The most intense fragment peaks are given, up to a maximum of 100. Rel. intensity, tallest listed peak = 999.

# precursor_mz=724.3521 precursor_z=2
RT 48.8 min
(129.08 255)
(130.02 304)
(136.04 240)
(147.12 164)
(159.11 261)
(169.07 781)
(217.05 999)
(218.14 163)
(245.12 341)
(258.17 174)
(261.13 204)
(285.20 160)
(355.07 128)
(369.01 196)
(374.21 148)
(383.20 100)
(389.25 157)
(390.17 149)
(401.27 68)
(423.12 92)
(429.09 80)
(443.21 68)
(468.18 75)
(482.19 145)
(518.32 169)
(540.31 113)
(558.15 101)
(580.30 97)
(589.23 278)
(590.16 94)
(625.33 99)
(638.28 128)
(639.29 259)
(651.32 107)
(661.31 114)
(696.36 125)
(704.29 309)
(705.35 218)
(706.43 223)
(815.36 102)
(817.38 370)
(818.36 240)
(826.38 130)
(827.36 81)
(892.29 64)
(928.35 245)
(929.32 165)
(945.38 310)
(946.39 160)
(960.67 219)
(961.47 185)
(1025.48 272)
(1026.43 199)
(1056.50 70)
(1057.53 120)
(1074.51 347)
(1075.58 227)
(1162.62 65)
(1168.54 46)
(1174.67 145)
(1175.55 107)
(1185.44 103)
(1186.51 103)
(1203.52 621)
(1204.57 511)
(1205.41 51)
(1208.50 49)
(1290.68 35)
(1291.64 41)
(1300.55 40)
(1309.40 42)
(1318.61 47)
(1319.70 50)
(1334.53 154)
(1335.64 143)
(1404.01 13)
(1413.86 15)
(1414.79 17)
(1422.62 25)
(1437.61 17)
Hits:
#1 IMEEQLDAELEK - 99%
Modifications: none; Precursor mass error: -1.1 ppm; Share of listed intensity explained: 47%; Backbone bonds with an ion: 10 of 11; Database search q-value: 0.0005; Observed mass: 1446.690 Da; Residues the ladder does not order: L10-E11
Fragment assignments: 129.08 y1-H2O+, 130.02 y1-NH3+, 147.12 y1+, 217.05 a2+, 245.12 b2+, 258.17 y2-H2O+, 374.21 b3+, 389.25 y3+, 518.32 y4+, 589.23 y5+, 590.16 y5+ isotope, 704.29 y6+, 817.38 y7+, 818.36 y7+ isotope, 945.38 y8+, 946.39 y8+ isotope, 1056.50 y9-H2O+, 1074.51 y9+, 1075.58 y9+ isotope, 1203.52 y10+, 1204.57 y10+ isotope, 1334.53 y11+, 1335.64 y11+ isotope

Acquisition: Taxon: Xenopus laevis. Experimental condition: material: egg extract; extract: biotinylated H3.3 N-terminal tail peptide pull-down, streptavidin beads. Digestion: trypsin. Spectra were recorded on Orbitrap Fusion using HCD fragmentation. Fragment masses are of low resolution, good to about 0.5 m/z.